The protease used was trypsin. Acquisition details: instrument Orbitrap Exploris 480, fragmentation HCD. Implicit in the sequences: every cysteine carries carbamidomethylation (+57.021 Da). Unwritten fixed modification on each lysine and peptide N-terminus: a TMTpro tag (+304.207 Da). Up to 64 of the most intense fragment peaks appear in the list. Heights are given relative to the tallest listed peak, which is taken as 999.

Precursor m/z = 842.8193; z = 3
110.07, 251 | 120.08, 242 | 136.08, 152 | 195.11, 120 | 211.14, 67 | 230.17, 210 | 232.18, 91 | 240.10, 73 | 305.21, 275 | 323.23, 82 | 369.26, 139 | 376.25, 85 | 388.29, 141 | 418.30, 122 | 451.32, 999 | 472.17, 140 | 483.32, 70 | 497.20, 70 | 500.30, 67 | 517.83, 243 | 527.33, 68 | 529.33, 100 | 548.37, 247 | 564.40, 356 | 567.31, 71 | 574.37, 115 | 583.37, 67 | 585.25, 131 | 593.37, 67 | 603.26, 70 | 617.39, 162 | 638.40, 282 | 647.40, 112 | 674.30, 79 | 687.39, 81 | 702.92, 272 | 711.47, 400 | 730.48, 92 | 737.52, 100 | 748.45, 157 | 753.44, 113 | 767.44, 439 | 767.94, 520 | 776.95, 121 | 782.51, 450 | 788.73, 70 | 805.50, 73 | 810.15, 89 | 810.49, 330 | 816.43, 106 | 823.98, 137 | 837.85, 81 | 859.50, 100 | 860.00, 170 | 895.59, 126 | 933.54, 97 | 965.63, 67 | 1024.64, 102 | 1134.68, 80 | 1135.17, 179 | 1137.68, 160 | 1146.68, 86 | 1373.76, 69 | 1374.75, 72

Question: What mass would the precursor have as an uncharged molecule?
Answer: 2525.436 Da, obtained as 3 × (m/z − 1.00728).

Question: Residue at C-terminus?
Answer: K (lysine).

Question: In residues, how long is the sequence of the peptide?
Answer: 13 amino acid residues.

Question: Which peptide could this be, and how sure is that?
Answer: KVES[Phospho]LQEEIAFLK (confidence 99%)

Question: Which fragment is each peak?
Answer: 120.08 [F immonium], 305.21 [intact tag], 369.26 [b1 2+], 451.32 [y1], 483.32 [b3 2+], 517.83 [b4-H3PO4 2+], 564.40 [y2], 574.37 [b5-H3PO4 2+], 638.40 [b6-H3PO4 2+], 687.39 [b6 2+], 702.92 [b7-H3PO4 2+], 711.47 [y3], 737.52 [b1], 767.44 [b8-H3PO4 2+], 767.94 [b8-H3PO4 2+ 13C], 782.51 [y4], 810.15 [prec-H3PO4 3+], 816.43 [b8 2+], 823.98 [b9-H3PO4 2+], 859.50 [b10-H3PO4 2+], 860.00 [b10-H3PO4 2+ 13C], 895.59 [y5], 965.63 [b3], 1024.64 [y6], 1373.76 [b6], 1374.75 [b6 13C]